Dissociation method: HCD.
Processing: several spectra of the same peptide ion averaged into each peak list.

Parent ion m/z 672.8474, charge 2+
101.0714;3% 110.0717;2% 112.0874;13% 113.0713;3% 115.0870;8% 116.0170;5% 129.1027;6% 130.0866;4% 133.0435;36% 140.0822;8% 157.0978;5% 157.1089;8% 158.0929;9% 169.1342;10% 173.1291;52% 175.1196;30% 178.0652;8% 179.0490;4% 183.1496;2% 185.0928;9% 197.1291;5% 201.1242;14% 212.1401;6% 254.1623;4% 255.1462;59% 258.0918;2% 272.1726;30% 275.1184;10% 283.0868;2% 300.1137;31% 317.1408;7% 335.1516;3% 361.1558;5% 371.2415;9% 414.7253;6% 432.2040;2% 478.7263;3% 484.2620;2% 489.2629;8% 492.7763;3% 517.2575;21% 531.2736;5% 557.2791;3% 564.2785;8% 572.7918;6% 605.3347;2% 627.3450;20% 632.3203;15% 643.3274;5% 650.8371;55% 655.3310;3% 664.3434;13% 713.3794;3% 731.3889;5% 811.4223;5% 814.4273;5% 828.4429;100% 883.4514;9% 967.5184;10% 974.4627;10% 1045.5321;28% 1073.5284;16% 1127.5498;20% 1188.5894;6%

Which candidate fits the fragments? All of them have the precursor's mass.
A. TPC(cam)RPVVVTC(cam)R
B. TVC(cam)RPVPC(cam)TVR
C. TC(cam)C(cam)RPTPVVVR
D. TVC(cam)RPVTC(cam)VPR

Answer: D
Number of matched b and y ions: 2 for A, 11 for B, 1 for C and 17 for D.

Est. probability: 0.99
Fragment annotation: 112.0874 (R-NH3 immonium), 133.0435 (C(cam) immonium), 157.1089 (y(1)-H2O), 158.0929 (y(1)-NH3), 169.1342 (int(PV-CO)), 173.1291 (a(2)), 175.1196 (y(1)), 197.1291 (int(PV)), 201.1242 (b(2)), 254.1623 (y(2)-H2O), 255.1462 (y(2)-NH3), 272.1726 (y(2)), 317.1408 (int(C(cam)R)), 361.1558 (b(3)), 371.2415 (y(3)), 414.7253 (y(7)++), 478.7263 (b(8)-H2O++), 484.2620 (y(8)-NH3++), 489.2629 (a(4)), 492.7763 (y(8)++), 517.2575 (b(4)), 531.2736 (y(4)), 557.2791 (int(PVTC(cam)V)), 564.2785 (y(9)-NH3++), 572.7918 (y(9)++), 632.3203 (y(5)), 664.3434 (prec-NH3++), 713.3794 (b(6)), 731.3889 (y(6)), 811.4223 (y(7)-NH3), 814.4273 (b(7)), 828.4429 (y(7)), 967.5184 (y(8)-NH3), 974.4627 (b(8)), 1045.5321 (a(9)), 1073.5284 (b(9)), 1127.5498 (y(9)-NH3)